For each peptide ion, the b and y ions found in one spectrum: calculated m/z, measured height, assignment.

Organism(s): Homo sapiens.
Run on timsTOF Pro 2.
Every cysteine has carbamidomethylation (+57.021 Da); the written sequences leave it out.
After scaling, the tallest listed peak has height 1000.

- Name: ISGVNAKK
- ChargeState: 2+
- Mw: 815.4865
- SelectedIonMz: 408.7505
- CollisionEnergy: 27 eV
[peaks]
[275.21,1000] = y2
[346.24,324] = y3
[460.29,887] = y4
[616.38,535] = y6
[703.41,662] = y7
END

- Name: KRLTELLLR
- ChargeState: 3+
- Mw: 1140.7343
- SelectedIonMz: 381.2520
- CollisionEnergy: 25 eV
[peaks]
[175.12,380] = y1
[288.20,302] = y2
[398.29,163] = b3
[401.29,411] = y3
[499.34,85] = b4
[507.33,233] = y8++
[514.37,1000] = y4
[628.38,450] = b5
[643.41,163] = y5
END

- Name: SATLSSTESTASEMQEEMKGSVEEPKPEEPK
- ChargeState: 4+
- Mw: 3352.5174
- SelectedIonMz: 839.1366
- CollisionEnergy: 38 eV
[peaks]
[244.17,101] = y2
[260.12,909] = b3
[300.16,364] = y5++
[373.21,424] = y3
[412.73,626] = y7++
[460.24,515] = b5
[541.77,505] = y9++
[547.27,485] = b6
[591.31,374] = y10++
[599.30,1000] = y5
[648.32,323] = b7
[663.33,313] = y12++
[727.38,616] = y13++
[727.40,222] = y6
[777.36,535] = b8
[824.45,465] = y7
[921.94,323] = y16++
[953.49,465] = y8
[965.44,394] = b10
[985.97,293] = y17++
[1051.49,778] = y18++
[1116.01,263] = y19++
[1159.53,232] = y20++
[1181.60,273] = y10
[1195.05,313] = y21++
[1245.57,101] = y22++
[1265.54,101] = b24++
[1268.64,111] = y11
[1289.09,495] = y23++
[1325.66,283] = y12
[1353.61,101] = y24++
[1383.59,242] = b14
[1426.64,212] = b27++
[1491.17,394] = y27++
[1584.79,212] = y14
END